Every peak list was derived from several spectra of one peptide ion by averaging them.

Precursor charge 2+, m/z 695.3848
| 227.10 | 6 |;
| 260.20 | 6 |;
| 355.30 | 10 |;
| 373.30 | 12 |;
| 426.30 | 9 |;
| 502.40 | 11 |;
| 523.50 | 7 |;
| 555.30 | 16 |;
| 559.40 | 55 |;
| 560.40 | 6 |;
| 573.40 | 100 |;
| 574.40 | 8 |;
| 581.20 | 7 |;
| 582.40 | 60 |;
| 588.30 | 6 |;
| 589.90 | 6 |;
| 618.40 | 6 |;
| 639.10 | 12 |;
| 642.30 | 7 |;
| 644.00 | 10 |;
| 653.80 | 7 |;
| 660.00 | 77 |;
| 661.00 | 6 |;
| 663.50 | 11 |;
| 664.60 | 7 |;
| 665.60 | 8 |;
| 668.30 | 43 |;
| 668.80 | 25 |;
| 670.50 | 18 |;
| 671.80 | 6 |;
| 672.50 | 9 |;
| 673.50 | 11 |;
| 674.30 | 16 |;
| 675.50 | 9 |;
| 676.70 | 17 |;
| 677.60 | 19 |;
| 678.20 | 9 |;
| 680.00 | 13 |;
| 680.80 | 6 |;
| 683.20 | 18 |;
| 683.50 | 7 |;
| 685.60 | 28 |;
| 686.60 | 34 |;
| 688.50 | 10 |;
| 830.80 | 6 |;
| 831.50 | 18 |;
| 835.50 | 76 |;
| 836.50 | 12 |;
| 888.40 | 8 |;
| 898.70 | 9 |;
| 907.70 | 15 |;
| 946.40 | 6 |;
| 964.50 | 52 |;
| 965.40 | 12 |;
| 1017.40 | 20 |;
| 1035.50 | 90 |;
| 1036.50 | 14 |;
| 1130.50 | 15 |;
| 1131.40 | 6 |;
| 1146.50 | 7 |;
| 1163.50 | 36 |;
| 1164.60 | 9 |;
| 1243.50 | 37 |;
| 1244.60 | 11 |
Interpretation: LLQAEFEGELLK
Reliability: near certain, 99%
Also possible: none found
Modifications: none
Formula: C64H104N14O20
Source protein: Pumilio homology domain family member 6 (puf6, Q9UU76)
Protein's organism: Schizosaccharomyces pombe
Order not shown by the fragments: none
Marked peaks: 260.20 is y2+ +LK, 373.30 is y3+ +L, 502.40 is y4+ +E, 559.40 is y5+ +G, 688.50 is y6+ +E, 835.50 is y7+ +F, 964.50 is y8+ +E, 1035.50 is y9+ +A, 1163.50 is y10+ +Q, 582.40 is y10++, 639.10 is y11++ +L, 227.10 is b2+ +LL, 355.30 is b3+ +Q, 426.30 is b4+ +A, 555.30 is b5+ +E, 831.50 is b7+ +FE, 888.40 is b8+ +G, 1017.40 is b9+ +E, 1130.50 is b10+ +L, 1243.50 is b11+ +L, 946.40 is y8-H2O+, 1146.50 is y10-NH3+, 573.40 is y10-H2O++, 686.60 is precursor-H2O++, 560.40 is y5+ 13C, 836.50 is y7+ 13C, 965.40 is y8+ 13C, 1036.50 is y9+ 13C, 1131.40 is b10+ 13C, 1164.60 is y10+ 13C, 1244.60 is b11+ 13C

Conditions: In terms of species, the sample is from Schizosaccharomyces pombe. The spectra were recorded with CID fragmentation. Fragment tolerance: 0.5 m/z.